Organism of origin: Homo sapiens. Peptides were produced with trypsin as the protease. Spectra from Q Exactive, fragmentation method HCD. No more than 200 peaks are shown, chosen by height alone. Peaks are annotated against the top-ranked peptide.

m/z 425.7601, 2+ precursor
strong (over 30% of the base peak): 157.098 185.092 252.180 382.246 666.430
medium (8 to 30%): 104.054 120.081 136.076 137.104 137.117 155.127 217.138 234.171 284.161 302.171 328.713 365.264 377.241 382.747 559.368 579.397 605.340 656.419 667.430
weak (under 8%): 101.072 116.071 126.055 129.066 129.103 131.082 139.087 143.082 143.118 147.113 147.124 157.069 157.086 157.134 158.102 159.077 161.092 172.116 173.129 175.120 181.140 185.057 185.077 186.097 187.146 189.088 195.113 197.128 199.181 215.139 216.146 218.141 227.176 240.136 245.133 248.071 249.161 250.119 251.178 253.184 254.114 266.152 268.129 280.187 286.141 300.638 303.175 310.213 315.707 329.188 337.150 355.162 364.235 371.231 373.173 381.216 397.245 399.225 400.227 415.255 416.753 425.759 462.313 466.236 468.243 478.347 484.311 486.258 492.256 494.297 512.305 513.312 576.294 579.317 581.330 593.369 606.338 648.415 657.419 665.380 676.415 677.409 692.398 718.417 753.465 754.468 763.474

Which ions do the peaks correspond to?
y1-H2O (137.117), y1 (155.127), a2 (157.098), a2 isotope (158.102), int ST-CO (161.092), b2 (185.092), b2 isotope (186.097), int TL-CO (187.146), int ST (189.088), int TL-H2O (197.128), int LL-CO (199.181), int TL (215.139), int LL (227.176), y2-H2O (234.171), y2 (252.180), y2 isotope (253.184), b3-H2O (254.114), int PST-H2O (268.129), int STL-H2O (284.161), int PST (286.141), int STL (302.171), int STL isotope (303.175), b4-H2O (355.162), y3 (365.264), b4 (373.173), y7++ (382.246), y7++ isotope (382.747), int PSTL (399.225), int PSTL isotope (400.227), int STLL (415.255), parent-H2O++ (416.753), parent++ (425.759), b5-H2O (468.243), y4 (478.347), b5 (486.258), int PSTLL (512.305), int PSTLL isotope (513.312), y5 (579.397), b6-H2O (581.330), y6-H2O (648.415), y6 (666.430), y6 isotope (667.430)

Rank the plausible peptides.
  SPSTLLPK[Label:13C(6)15N(2)] [99%]

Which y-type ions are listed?
y1, y2, y3, y4, y5, y6 and y7.